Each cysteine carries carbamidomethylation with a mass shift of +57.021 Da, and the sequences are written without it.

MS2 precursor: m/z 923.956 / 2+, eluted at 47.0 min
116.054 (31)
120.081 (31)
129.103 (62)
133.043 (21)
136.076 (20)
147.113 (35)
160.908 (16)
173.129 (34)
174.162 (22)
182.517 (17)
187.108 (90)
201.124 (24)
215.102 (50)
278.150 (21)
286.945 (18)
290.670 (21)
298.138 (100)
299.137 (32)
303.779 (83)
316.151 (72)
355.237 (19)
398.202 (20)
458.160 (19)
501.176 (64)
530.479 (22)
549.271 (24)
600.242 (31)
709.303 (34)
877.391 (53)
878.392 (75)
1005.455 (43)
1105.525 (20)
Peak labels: y1-H2O+ at 129.103; imm(C(cam)) at 133.043; y1+ at 147.113; internal VT-CO at 173.129; a2+ at 187.108; internal VT at 201.124; b2+ at 215.102; y2+ at 278.150; b3-H2O+ at 298.138; b3+ at 316.151; internal PACGD at 501.176; y5+ at 549.271; internal PACGDV at 600.242; y6+ at 709.303; y8+ at 877.391; y10+ at 1005.455
Proposed sequence: DVTVGTGLVGAPACGDVMK
Assignment confidence: 0.90
Calculated mass: 1845.8965 Da | Bonds covered: 8 of 18 | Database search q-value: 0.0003 | Protein match: Iron-sulfur cluster assembly enzyme IscU (IscU, Q9VHK6) | Protein positions: 47-65 | Organism: Drosophila melanogaster | Measured neutral mass: 1845.897 Da | Residues the ladder does not order: D1-V2, V4-V9, G10-A11, P12-A13, G15-V17

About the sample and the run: The sample comes from Drosophila melanogaster. Recorded for this sample: extract: affinity pull-down. Protein cleavage by trypsin. Fragment spectra were generated by HCD and measured on Q Exactive.